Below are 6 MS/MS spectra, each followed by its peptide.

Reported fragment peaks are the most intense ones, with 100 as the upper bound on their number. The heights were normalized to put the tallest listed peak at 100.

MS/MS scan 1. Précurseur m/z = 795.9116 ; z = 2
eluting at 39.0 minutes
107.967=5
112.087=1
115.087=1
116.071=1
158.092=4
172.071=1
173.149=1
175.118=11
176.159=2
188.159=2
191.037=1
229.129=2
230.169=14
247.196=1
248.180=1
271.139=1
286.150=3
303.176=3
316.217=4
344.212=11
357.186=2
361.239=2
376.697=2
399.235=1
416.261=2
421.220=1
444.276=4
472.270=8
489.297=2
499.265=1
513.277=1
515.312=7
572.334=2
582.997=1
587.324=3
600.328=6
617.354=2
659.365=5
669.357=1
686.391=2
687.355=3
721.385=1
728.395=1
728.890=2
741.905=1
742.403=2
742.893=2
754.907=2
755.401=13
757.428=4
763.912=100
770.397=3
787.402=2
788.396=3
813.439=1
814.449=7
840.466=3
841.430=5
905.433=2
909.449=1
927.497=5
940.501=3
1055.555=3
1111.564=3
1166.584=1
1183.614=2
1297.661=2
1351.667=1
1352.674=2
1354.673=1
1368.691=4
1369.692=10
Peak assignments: 175.118 is y1 | 303.176 is y3 | 416.261 is y4 | 587.324 is y6 | 686.391 is y7 | 757.428 is y8 | 344.212 is b1 | 472.270 is b2 | 600.328 is b3 | 687.355 is b4 | 905.433 is b6 | 158.092 is y1-NH3 | 229.129 is y2-NH3 | 286.150 is y3-NH3 | 399.235 is y4-NH3 | 513.277 is y5-NH3 | 840.466 is y9-CH4SO | 927.497 is y10-CH4SO | 1055.555 is y11-CH4SO | 1183.614 is y12-CH4SO | 770.397 is b5-CH4SO | 841.430 is b6-CH4SO | 940.501 is b7-CH4SO | 1111.564 is b9-CH4SO | 316.217 is a1 | 444.276 is a2 | 572.334 is a3 | 659.365 is a4 | 763.912 is parent-CH4SO 2+ | 787.402 is parent-NH3 2+ | 271.139 is int VGN | 112.087 is immonium R-NH3 | 230.169 is tag ion
Putative peptide: [+229.1629]-NQQSM[+15.9949]AVGNLGAR
ID confidence: secure

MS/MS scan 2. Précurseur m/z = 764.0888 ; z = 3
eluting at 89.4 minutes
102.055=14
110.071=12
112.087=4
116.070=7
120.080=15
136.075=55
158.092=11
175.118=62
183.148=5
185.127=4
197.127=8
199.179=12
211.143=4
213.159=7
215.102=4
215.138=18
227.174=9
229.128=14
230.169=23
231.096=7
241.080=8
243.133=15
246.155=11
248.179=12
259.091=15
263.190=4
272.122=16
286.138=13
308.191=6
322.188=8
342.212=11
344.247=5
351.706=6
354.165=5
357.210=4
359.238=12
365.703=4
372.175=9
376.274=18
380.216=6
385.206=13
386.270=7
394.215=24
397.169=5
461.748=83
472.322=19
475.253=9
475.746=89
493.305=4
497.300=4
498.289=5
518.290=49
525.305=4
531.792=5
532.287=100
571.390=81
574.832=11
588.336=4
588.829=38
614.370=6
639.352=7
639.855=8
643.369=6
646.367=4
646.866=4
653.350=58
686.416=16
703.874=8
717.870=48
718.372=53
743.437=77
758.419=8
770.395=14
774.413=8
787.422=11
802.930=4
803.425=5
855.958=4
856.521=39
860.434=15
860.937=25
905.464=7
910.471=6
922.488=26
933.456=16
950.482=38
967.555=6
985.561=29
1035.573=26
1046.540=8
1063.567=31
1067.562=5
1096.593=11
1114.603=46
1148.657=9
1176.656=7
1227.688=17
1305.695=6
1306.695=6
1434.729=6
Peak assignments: 175.118 is y1 | 246.155 is y2 | 359.238 is y3 | 472.322 is y4 | 571.390 is y5 | 686.416 is y6 | 743.437 is y7 | 856.521 is y8 | 985.561 is y9 | 1114.603 is y10 | 1227.688 is y11 | 386.270 is b1 | 643.369 is b3 | 322.188 is b3 2+ | 365.703 is b4 2+ | 787.422 is b5 | 394.215 is b5 2+ | 950.482 is b6 | 475.746 is b6 2+ | 1063.567 is b7 | 532.287 is b7 2+ | 1176.656 is b8 | 588.829 is b8 2+ | 1305.695 is b9 | 653.350 is b9 2+ | 1434.729 is b10 | 717.870 is b10 2+ | 774.413 is b11 2+ | 802.930 is b12 2+ | 860.434 is b13 2+ | 158.092 is y1-NH3 | 229.128 is y2-NH3 | 342.212 is y3-NH3 | 967.555 is y9-H2O | 1096.593 is y10-H2O | 497.300 is b2-NH3 | 770.395 is b5-NH3 | 385.206 is b5-H2O 2+ | 933.456 is b6-NH3 | 1046.540 is b7-NH3 | 922.488 is a6 | 1035.573 is a7 | 1148.657 is a8 | 758.419 is parent-NH3 3+ | 185.127 is int LA | 199.179 is int LI-CO | 213.159 is int VL | 215.102 is int DV | 215.138 is int IE-CO | 227.174 is int LI | 231.096 is int EE-CO | 241.080 is int EE-H2O | 243.133 is int IE | 259.091 is int EE | 272.122 is int GDV | 286.138 is int IGD | 354.165 is int IEE-H2O | 372.175 is int IEE | 102.055 is immonium E | 112.087 is immonium R-NH3 | 136.075 is immonium Y | 230.169 is tag ion | 718.372 is b10 2+ isotope | 803.425 is b12 2+ isotope | 860.937 is b13 2+ isotope | 1306.695 is b9 isotope
Putative peptide: [+229.1629]-RQESGYLIEEIGDVLLAR
ID confidence: secure

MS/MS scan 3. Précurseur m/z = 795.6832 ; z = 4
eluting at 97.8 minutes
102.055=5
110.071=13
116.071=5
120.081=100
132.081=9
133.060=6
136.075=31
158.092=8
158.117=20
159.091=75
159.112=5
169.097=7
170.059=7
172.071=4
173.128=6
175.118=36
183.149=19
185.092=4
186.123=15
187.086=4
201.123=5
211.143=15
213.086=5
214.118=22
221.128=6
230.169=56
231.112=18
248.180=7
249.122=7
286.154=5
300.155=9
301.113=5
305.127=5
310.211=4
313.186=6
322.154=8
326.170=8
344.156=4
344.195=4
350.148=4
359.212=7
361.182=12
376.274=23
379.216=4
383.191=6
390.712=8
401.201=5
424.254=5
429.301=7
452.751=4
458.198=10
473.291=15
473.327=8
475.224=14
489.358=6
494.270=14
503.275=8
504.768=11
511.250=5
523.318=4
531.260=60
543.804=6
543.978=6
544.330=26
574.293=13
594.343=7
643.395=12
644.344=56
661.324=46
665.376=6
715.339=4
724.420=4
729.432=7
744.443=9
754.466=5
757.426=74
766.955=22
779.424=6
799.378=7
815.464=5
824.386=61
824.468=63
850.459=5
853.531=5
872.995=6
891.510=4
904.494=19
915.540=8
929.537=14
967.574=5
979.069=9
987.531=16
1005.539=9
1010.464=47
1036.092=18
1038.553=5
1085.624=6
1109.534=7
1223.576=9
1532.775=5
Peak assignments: 175.118 is y1 | 361.182 is y3 | 475.224 is y4 | 574.293 is y5 | 661.324 is y6 | 824.386 is y7 | 1010.464 is y8 | 1109.534 is y9 | 1223.576 is y10 | 1532.775 is y13 | 1038.553 is y16 2+ | 359.212 is b1 | 531.260 is b3 | 644.344 is b4 | 757.426 is b5 | 904.494 is b6 | 1005.539 is b7 | 766.955 is b10 2+ | 824.468 is b11 2+ | 872.995 is b12 2+ | 929.537 is b13 2+ | 979.069 is b14 2+ | 1036.092 is b15 2+ | 1085.624 is b16 2+ | 158.092 is y1-NH3 | 344.156 is y3-NH3 | 458.198 is y4-NH3 | 987.531 is b7-H2O | 815.464 is b11-H2O 2+ | 729.432 is a5 | 172.071 is int NG | 173.128 is int TV-CO | 183.149 is int PI-CO | 185.092 is int DP-CO | 186.123 is int VN-CO | 201.123 is int TV | 211.143 is int PI | 213.086 is int DP | 214.118 is int VN | 221.128 is int FT-CO | 231.112 is int FT-H2O | 249.122 is int FT | 286.154 is int VW | 301.113 is int NGE | 310.211 is int PIV | 313.186 is int VNV | 322.154 is int WY-CO | 326.170 is int DPI | 350.148 is int WY | 424.254 is int PIVN | 429.301 is int AK[+229.1629] | 473.291 is int K[+229.1629]D | 523.318 is int PIVNV | 544.330 is int AK[+229.1629]D | 643.395 is int VAK[+229.1629]D | 102.055 is immonium E | 120.081 is immonium F | 136.075 is immonium Y | 159.091 is immonium W | 230.169 is tag ion
Putative peptide: [+229.1629]-EGDLLFTVAK[+229.1629]DPIVNVWYSVNGER
ID confidence: secure

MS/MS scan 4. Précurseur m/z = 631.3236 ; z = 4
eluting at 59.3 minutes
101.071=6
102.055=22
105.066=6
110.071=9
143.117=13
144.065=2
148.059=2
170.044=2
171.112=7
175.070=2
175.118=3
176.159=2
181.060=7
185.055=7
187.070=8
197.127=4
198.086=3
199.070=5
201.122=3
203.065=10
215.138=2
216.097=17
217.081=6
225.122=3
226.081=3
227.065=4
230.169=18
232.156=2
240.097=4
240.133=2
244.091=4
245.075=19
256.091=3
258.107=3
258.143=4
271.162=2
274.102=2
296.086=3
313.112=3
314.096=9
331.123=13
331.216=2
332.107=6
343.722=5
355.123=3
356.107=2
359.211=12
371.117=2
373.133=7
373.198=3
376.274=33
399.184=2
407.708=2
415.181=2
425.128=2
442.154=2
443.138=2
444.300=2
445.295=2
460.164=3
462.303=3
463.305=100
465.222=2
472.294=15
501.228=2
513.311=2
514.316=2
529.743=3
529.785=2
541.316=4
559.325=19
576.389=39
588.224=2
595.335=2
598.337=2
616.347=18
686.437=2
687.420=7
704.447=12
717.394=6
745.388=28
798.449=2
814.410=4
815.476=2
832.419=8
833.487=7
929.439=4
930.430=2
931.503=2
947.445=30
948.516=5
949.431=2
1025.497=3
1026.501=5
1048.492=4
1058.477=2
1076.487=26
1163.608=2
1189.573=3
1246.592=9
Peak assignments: 376.274 is y1 | 463.305 is y2 | 232.156 is y2 2+ | 576.389 is y3 | 704.447 is y4 | 833.487 is y5 | 948.516 is y6 | 1163.608 is y8 | 359.211 is b1 | 472.294 is b2 | 559.325 is b3 | 616.347 is b4 | 745.388 is b5 | 832.419 is b6 | 947.445 is b7 | 1076.487 is b8 | 1189.573 is b9 | 1246.592 is b10 | 445.295 is y2-H2O | 686.437 is y4-H2O | 687.420 is y4-NH3 | 343.722 is y4-H2O 2+ | 815.476 is y5-H2O | 529.785 is y7-H2O 2+ | 541.316 is b3-H2O | 598.337 is b4-H2O | 814.410 is b6-H2O | 929.439 is b7-H2O | 1058.477 is b8-H2O | 331.216 is a1 | 444.300 is a2 | 717.394 is a5 | 1048.492 is a8 | 143.117 is int LG-CO | 171.112 is int LG | 175.070 is int SD-CO | 185.055 is int SD-H2O | 187.070 is int GE | 198.086 is int SQ-H2O | 199.070 is int ES-H2O | 201.122 is int LS | 203.065 is int SD | 216.097 is int SQ | 217.081 is int ES | 227.065 is int DE-H2O | 240.097 is int EQ-H2O | 240.133 is int LSG-H2O | 244.091 is int QD | 245.075 is int DE | 256.091 is int SGE-H2O | 258.107 is int EQ | 258.143 is int LSG | 274.102 is int SGE | 313.112 is int SQD-H2O | 314.096 is int ESD-H2O | 331.123 is int SQD | 332.107 is int ESD | 355.123 is int QDE-H2O | 373.133 is int QDE | 415.181 is int DELG | 460.164 is int SQDE | 101.071 is immonium Q | 102.055 is immonium E | 230.169 is tag ion
Putative peptide: [+229.1629]-ELSGESDELGISQDEQLSK[+229.1629]
ID confidence: secure

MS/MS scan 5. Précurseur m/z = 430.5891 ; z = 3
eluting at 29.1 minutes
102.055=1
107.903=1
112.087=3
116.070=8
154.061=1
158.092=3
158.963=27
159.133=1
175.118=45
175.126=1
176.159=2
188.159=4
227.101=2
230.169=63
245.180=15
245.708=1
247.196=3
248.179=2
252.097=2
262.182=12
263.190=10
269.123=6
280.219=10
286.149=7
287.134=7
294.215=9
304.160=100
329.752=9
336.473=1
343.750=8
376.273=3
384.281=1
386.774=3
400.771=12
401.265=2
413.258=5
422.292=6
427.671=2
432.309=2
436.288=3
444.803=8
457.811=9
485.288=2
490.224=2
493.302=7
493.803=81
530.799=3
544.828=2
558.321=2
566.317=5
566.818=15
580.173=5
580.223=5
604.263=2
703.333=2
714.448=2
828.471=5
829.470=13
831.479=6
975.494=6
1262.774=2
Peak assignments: 175.118 is y1 | 304.160 is y2 | 490.224 is y4 | 604.263 is y5 | 703.333 is y6 | 294.215 is b1 2+ | 343.750 is b2 2+ | 400.771 is b3 2+ | 436.288 is b4 2+ | 493.803 is b5 2+ | 558.321 is b6 2+ | 158.092 is y1-NH3 | 286.149 is y2-H2O | 287.134 is y2-NH3 | 485.288 is b5-NH3 2+ | 102.055 is immonium E | 112.087 is immonium R-NH3 | 230.169 is tag ion
Putative peptide: [+229.1629]-K[+229.1629]VNADER
ID confidence: secure

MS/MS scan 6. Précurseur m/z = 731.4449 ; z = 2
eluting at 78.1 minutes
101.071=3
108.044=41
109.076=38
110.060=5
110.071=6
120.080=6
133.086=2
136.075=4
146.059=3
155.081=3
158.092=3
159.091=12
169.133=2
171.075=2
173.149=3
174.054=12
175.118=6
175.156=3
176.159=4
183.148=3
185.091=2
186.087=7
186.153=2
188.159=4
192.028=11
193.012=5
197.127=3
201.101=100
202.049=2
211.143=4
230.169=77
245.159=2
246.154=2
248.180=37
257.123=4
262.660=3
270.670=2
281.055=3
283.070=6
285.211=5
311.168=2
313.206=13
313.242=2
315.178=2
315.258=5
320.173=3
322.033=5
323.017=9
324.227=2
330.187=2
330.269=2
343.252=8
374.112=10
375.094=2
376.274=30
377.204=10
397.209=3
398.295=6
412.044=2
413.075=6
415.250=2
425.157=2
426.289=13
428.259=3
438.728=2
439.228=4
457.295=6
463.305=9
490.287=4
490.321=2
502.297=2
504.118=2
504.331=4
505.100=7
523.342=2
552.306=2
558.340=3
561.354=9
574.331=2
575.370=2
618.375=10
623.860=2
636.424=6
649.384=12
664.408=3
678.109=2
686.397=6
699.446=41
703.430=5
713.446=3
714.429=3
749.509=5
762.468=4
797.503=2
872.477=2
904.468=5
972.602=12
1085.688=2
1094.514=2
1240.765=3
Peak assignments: 376.274 is y1 | 463.305 is y2 | 649.384 is y3 | 762.468 is y4 | 972.602 is y6 | 1085.688 is y7 | 377.204 is b1 | 490.287 is b2 | 426.289 is b2-CH4SO | 523.342 is b3-CH4SO | 636.424 is b4-CH4SO | 749.509 is b5-CH4SO | 699.446 is parent-CH4SO 2+ | 159.091 is immonium W | 230.169 is tag ion
Putative peptide: [+229.1629]-M[+15.9949]LPLIWSK[+229.1629]
ID confidence: probable

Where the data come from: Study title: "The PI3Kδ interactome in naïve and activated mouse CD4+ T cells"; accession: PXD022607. The specimen is from Mus musculus. The sample: material: CD4+ T cell blasts; extract: streptavidin affinity purification; mixed: p110δ-AviTag vs control pull-down, unstimulated vs TCR-stimulated. Digested with trypsin. Instrument used: Q Exactive Plus. Fragmentation used: HCD.